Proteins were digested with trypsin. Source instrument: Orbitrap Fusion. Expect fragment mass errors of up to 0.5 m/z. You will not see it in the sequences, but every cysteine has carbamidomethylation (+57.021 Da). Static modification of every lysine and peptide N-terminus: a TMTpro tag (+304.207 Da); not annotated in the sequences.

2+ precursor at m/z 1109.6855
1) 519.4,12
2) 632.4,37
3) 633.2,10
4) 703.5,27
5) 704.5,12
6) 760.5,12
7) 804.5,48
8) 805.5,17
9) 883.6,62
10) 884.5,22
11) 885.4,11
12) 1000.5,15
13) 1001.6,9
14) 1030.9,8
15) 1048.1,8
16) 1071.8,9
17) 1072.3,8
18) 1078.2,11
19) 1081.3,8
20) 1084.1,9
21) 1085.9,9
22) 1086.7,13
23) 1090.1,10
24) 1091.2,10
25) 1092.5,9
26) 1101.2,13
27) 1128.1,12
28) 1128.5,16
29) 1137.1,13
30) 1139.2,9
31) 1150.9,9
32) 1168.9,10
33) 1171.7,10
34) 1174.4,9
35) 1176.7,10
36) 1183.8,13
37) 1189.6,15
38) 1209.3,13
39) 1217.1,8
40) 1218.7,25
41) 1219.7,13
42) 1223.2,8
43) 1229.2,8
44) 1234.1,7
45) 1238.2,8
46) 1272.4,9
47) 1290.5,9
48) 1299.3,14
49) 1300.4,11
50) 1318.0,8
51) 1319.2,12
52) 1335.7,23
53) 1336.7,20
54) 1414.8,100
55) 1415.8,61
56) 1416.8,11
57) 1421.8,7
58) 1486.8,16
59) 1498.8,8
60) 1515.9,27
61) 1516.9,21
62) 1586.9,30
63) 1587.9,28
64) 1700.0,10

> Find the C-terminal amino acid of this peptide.
Lysine, symbol K.

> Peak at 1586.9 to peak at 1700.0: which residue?
The residue mass of leucine or isoleucine (L/I) is 113.1, which matches the gap of 113.1.

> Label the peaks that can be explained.
1414.8 y7; 883.6 y2; 1415.8 y7+i; 804.5 b5; 632.4 b3; 1586.9 y9; 1587.9 y9+i; 1515.9 y8; 703.5 b4; 1218.7 y5; 1335.7 b10; 884.5 y2+i; 1516.9 y8+i; 1336.7 b10+i; 805.5 b5+i; 1000.5 b7; 1219.7 y5+i; 704.5 b4+i; 519.4 b2; 1700.0 y10; 1001.6 b7+i; 1498.8 y8-NH3

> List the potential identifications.
TLIATPVGYDKK (confidence 99%)

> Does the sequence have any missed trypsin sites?
Missed after K11; count 1.